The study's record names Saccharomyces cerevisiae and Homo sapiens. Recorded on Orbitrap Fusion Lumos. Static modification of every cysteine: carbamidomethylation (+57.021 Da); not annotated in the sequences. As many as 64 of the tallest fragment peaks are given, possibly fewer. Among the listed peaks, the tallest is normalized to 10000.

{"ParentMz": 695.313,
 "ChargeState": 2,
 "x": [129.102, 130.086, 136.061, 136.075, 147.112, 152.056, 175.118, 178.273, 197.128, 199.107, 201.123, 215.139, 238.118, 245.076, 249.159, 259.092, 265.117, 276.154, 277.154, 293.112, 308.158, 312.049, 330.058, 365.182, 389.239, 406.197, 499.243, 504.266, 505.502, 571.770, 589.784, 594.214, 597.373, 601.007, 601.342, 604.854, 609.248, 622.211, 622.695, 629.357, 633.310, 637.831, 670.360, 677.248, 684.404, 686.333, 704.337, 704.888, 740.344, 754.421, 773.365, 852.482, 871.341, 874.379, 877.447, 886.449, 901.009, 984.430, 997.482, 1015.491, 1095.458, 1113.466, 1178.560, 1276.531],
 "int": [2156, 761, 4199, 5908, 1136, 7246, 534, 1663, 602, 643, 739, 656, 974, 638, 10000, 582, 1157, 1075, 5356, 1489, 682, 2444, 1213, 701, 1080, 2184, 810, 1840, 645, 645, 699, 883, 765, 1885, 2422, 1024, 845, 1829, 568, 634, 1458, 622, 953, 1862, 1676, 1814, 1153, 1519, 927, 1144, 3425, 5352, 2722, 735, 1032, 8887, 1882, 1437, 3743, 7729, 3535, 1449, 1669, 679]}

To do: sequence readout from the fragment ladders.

Precursor: m/z 695.313; charge: 2+; neutral mass: 1388.611 Da.

y series, read from the C-terminus, starting from water plus a proton (19.018):
y1 147.112: +128.094 = K
y2 276.154: +129.042 = E
y3 389.239: +113.085 = L/I
y4 504.266: +115.027 = D
y5 633.310: +129.044 = E
y6 704.337: +71.027 = A
y7 871.341: +167.004 = S(+79.97)
y8 984.430: +113.089 = L/I
y9 1113.466: +129.036 = E
y10 1276.531: +163.065 = Y
Delta mass, final y ion to intact peptide (MH+): 113.09 = L/I

For the b series, read from the N-terminus and start from a proton (1.007):
b2 277.154: +276.147 = tentatively L/I + Y, order unknown
b3 406.197: +129.043 = E

The peptide matched here is LYELS[Phospho]AEDLEK; its mass is calculated as 1388.611 Da. The masses do not tell L from I, so that choice is not read from the ladders.

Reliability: 99%
Assigned peaks:
- y1, 147.112
- y2, 276.154
- y3, 389.239
- y4, 504.266
- y5, 633.310
- y6, 704.337
- y7, 871.341
- y8, 984.430
- y9, 1113.466
- y10, 1276.531
- b2, 277.154
- b3, 406.197
- y1-18, 129.102
- y1-17, 130.086
- y7-98, 773.365
- y8-98, 886.449
- y9-98, 1015.491
- y9-18, 1095.458
- y10-98, 1178.560
- y10-98^2, 589.784
- a2, 249.159
- int ED, 245.076
- int YE-28, 265.117
- int YE, 293.112
- imm Y, 136.075